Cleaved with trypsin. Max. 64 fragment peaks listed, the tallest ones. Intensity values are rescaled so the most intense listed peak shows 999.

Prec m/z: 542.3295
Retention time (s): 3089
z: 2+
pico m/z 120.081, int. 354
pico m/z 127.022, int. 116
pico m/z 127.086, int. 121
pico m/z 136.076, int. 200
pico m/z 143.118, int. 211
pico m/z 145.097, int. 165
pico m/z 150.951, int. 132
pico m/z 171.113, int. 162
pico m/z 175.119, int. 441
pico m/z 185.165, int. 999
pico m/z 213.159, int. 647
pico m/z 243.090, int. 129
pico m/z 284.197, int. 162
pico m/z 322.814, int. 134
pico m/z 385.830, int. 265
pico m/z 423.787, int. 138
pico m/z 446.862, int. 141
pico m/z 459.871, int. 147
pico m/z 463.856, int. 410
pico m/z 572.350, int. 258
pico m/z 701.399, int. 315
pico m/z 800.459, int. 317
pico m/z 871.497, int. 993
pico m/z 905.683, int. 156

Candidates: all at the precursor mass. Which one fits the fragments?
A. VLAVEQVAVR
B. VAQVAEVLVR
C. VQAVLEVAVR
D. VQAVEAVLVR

Which one? A, VLAVEQVAVR. Matched b and y ions by option: 7 for A, 2 for B, 1 for C and 1 for D.

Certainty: 0.99
Matched peaks:
185.165,a2
871.497,y8
213.159,b2
175.119,y1
800.459,y7
701.399,y6
572.350,y5
143.118,int. AV-CO
284.197,b3
171.113,int. AV